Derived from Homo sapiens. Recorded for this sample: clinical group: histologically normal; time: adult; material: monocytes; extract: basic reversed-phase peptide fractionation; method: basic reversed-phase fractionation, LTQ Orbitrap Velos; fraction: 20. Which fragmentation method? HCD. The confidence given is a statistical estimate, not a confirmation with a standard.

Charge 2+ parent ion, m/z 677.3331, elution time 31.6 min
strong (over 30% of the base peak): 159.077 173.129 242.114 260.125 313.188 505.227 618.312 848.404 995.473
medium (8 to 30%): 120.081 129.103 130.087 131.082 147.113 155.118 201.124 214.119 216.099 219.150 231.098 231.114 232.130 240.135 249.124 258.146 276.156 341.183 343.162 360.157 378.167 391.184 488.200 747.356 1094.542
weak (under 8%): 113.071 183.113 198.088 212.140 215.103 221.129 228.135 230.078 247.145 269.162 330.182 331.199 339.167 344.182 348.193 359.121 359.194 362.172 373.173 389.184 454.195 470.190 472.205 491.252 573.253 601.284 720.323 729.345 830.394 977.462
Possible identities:
  TGTVFTELNDEK	0.99
PTMs: none; Chemical formula: C58H92N14O23; Mass error: +4.2 ppm; Explained intensity: 83%; Measured neutral mass: 1352.652 Da
Matched peaks: 120.081: Imm-F; 129.103: y1-H2O; 130.087: y1-NH3; 131.082: a2; 147.113: y1; 159.077: b2; 173.129: int(TV-CO); 183.113: int(TV-H2O); 201.124: int(TV); 219.150: int(VF-CO); 221.129: int(FT-CO); 228.135: int(LN); 230.078: int(ND); 231.098: int(TE); 231.114: int(FT-H2O); 232.130: a3; 242.114: b3-H2O; 247.145: int(VF); 249.124: int(FT); 258.146: y2-H2O; 260.125: b3; 276.156: y2; 330.182: int(TVF-H2O); 331.199: a4; 341.183: b4-H2O; 343.162: int(LND); 344.182: int(TEL); 348.193: int(TVF); 359.121: int(NDE); 359.194: b4; 360.157: int(FTE-H2O); 373.173: y3-H2O; 378.167: int(FTE); 391.184: y3; 472.205: int(ELND); 488.200: y4-NH3; 491.252: int(FTEL); 505.227: y4; 601.284: y5-NH3; 618.312: y5; 729.345: y6-H2O; 747.356: y6; 830.394: y7-H2O; 848.404: y7; 977.462: y8-H2O; 995.473: y8; 1094.542: y9